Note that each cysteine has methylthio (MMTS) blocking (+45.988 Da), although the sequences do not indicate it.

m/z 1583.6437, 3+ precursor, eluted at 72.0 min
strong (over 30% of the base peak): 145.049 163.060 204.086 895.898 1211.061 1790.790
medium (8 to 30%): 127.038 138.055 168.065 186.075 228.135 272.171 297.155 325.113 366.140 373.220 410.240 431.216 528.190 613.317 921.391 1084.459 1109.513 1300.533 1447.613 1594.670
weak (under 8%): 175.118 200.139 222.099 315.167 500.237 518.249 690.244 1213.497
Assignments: oxonium HexNAc fragment = 138.055, oxonium HexNAc-2H2O = 168.065, y1 = 175.118, oxonium HexNAc-H2O = 186.075, a2 = 200.139, oxonium HexNAc = 204.086, b2 = 228.135, y2 = 272.171, b3-H2O = 297.155, b3 = 315.167, oxonium HexHexNAc = 366.140, y3 = 373.220, b4-H2O = 410.240, oxonium Hex2HexNAc = 528.190, y15²⁺ = 895.898, y8 = 921.391, y9 = 1084.459, Y0²⁺ = 1109.513, Y1²⁺ = 1211.061, y10 = 1213.497, y11 = 1300.533, y13 = 1594.670, y15 = 1790.790
Rank 1: NLSIPVFFSEYGCNEVTPR with an N-glycan of about 2530 Da, composition not settled, taking the precursor as the M+1 isotope peak (90%)
Precursor neutral mass: 4747.909 Da

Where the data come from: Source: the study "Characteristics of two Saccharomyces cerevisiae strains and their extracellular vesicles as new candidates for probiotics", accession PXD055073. Source species: Saccharomyces cerevisiae. The sample: material: extracellular vesicles. Peptides were produced with trypsin as the protease. Note that the instrument was Q Exactive.